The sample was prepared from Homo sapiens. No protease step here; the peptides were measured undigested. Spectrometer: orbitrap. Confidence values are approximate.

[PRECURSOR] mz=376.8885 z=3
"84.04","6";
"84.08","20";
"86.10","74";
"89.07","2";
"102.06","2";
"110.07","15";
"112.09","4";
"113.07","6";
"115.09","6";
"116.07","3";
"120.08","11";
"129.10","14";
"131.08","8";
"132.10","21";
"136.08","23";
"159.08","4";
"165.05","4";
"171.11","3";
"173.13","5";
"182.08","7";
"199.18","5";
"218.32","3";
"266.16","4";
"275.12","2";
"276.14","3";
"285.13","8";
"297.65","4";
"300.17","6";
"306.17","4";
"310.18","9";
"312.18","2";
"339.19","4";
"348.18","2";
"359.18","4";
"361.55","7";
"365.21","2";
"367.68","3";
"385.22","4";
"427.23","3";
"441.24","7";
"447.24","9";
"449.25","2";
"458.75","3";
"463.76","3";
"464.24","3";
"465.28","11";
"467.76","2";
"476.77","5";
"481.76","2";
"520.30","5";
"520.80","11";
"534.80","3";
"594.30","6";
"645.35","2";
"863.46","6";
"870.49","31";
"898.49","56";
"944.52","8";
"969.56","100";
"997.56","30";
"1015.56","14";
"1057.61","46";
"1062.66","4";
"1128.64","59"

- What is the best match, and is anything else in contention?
  AQRKEREVL
How sure: 99%

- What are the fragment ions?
  84.04 -> imm E-18, 84.08 -> imm K-17, 86.10 -> imm L/I, 102.06 -> imm E, 112.09 -> imm R-17, 132.10 -> y1, 385.22 -> b6(2+), 441.24 -> b7-17(2+), 465.28 -> y7(2+), 520.30 -> y8-18(2+), 520.80 -> y8-17(2+), 645.35 -> y5, 870.49 -> a7, 898.49 -> b7, 969.56 -> a8, 997.56 -> b8, 1057.61 -> y8, 1128.64 -> prec

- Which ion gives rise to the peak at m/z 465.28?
  That's y7(2+) at m/z 465.28, in other words the last 7 residues (RKEREVL), charge 2+.

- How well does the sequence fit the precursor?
  The calculated m/z comes out at 376.8876, for an error of +2.3 ppm.

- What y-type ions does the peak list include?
  y1, y5, y7 and y8.

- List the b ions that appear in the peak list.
  b6, b7 and b8.